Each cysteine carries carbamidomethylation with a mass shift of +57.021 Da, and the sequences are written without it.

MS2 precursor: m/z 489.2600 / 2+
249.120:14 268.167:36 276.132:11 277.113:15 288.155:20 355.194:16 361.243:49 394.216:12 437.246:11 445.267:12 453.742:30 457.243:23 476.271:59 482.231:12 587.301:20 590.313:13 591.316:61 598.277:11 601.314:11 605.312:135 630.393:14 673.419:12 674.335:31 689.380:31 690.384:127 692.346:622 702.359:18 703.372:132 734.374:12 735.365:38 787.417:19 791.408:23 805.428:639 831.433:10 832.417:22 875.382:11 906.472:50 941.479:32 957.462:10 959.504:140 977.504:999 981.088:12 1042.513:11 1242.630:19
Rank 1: ATLSEDK[hydroxyisobutyryl]K (prob. 0.85); alternatively ATLSEDKK[hydroxyisobutyryl] (prob. 0.05)
Modified residues: hydroxyisobutyrylation on K7
Chemical formula: C41H72N10O17
Monoisotopic mass: 976.5077 Da
Cleavages seen: 6 of 7
Organism: Mus musculus
Order not shown by the fragments: K7-K8
Fragment matches (first sequence): 805.43 -> y_6; 692.35 -> y_5; 605.31 -> y_4; 476.27 -> y_3; 906.47 -> y_7; 361.24 -> y_2; 268.17 -> b_3-18; 674.34 -> y_5-18; 453.74 -> y_7^2; 587.30 -> y_4-18; 787.42 -> y_6-18; 355.19 -> b_4-18; 394.22 -> y_6-18^2

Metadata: The sample was obtained from Mus musculus. Sample conditions: material: kidney. Protease for the digest: trypsin. For these measurements the instrument was timsTOF Pro. Multiply charged fragments may be listed at their singly charged m/z, since the data were charge-deconvoluted.